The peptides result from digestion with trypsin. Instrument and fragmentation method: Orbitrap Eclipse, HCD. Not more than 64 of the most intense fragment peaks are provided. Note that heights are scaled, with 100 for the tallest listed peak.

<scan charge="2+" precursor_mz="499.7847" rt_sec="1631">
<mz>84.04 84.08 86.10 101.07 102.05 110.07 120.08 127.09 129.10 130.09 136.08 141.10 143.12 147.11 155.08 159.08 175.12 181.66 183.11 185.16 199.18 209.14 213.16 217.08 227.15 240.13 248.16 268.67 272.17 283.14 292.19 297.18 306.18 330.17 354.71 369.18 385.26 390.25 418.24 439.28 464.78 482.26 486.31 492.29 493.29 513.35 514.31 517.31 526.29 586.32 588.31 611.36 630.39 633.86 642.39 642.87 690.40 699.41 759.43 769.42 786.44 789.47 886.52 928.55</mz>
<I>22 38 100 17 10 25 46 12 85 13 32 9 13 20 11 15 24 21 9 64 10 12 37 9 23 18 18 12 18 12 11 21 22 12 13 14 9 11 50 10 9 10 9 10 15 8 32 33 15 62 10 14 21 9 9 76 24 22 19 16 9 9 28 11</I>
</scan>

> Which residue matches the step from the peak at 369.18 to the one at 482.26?
Observed 113.08, residue mass 113.08, matched to leucine or isoleucine (L/I).

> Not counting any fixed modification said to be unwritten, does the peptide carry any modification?
Yes, it is modified: cyclisation to pyroglutamate on the N-terminus.

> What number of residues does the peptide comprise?
Number of residues: 9.

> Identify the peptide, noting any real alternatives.
[Gln->pyro-Glu]-QKELVGSVR
How sure: 0.99

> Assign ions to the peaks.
[(175.12, "y1"), (418.24, "y4"), (517.31, "y5"), (630.39, "y6"), (759.43, "y7"), (240.13, "b2"), (369.18, "b3"), (482.26, "b4"), (84.04, "a1"), (84.08, "imm(K-NH3)"), (86.10, "imm(L/I)"), (101.07, "imm(Q)"), (102.05, "imm(E)")]